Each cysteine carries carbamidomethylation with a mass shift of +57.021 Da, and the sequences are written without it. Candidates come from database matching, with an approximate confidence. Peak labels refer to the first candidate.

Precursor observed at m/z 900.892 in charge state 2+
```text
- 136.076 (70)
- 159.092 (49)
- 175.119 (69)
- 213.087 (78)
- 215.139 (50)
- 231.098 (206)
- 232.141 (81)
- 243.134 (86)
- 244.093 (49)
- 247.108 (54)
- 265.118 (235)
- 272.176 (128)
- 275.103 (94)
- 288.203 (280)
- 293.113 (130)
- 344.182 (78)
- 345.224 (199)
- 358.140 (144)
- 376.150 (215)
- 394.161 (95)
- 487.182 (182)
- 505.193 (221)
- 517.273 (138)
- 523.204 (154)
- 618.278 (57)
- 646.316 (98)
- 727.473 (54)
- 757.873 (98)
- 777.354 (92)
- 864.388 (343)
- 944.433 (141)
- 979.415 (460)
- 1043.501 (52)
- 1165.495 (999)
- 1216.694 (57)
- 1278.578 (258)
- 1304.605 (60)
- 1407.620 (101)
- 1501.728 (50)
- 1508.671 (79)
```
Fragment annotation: 175.12 [y1+] | 232.14 [y2+] | 345.22 [y3+] | 517.27 [y5+] | 646.32 [y6+] | 777.35 [y7+] | 864.39 [y8+] | 979.42 [y9+] | 1165.50 [y10+] | 1278.58 [y11+] | 1407.62 [y12+] | 1508.67 [y13+] | 293.11 [b2+] | 394.16 [b3+] | 523.20 [b4+] | 275.10 [b2-H2O+] | 376.15 [b3-H2O+] | 505.19 [b4-H2O+] | 618.28 [b5-H2O+] | 265.12 [a2+] | 213.09 [TE-H2O internal] | 215.14 [EI-CO internal] | 231.10 [TE internal] | 243.13 [EI internal] | 344.18 [TEI internal] | 136.08 [imm. Y] | 159.09 [imm. W]
Rank 1: EYTEIWDSMEGDLGR, 99%
Molecular formula: C77H113N19O29S | Explained intensity: 78% | From protein: Slr7024 protein (slr7024, Q6ZEH4) | Protein positions: 249-263 | Order not shown by the fragments: E1-Y2, G11-D12

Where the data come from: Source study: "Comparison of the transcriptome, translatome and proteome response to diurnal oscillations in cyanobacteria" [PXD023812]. Sample organism: Synechocystis sp. PCC 6803 substr. GT-I. Recorded for this sample: strain: PCC 6803 substrain GT-I; material: cells; medium: BG-11; setting: turbidostat photobioreactor, artificial day-night light regime, 7% CO2. Protease: trypsin. For these measurements the instrument was Q Exactive HF and fragmentation was done by HCD.